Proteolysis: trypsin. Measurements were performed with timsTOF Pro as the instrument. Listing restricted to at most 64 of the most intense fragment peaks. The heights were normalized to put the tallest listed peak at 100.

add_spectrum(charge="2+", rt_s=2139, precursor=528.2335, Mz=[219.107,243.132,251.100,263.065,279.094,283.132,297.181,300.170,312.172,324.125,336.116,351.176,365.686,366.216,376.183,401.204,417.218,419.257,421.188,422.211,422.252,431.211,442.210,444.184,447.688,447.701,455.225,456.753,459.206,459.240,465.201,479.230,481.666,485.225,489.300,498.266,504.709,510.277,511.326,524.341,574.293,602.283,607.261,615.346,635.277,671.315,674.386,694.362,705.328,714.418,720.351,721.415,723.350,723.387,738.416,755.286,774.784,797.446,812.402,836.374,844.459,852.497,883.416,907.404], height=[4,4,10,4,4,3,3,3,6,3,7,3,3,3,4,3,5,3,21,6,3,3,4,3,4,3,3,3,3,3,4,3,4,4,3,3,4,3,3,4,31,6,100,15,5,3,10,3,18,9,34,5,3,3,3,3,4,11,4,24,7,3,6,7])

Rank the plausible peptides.
GDYLWMDR
P(correct): 0.98

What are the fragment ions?
336.12  b3
421.19  y3
431.21  int(LWM)
442.21  y6++
607.26  y4
635.28  b5
720.35  y5
883.42  y6

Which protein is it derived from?
TonB-dependent receptor (CCNA_00573, A0A0H3C423), residues 264 to 271.

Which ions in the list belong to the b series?
b3 and b5.

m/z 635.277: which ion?
That's b5 at m/z 635.277, in other words the first 5 residues (GDYLW), charge 1+.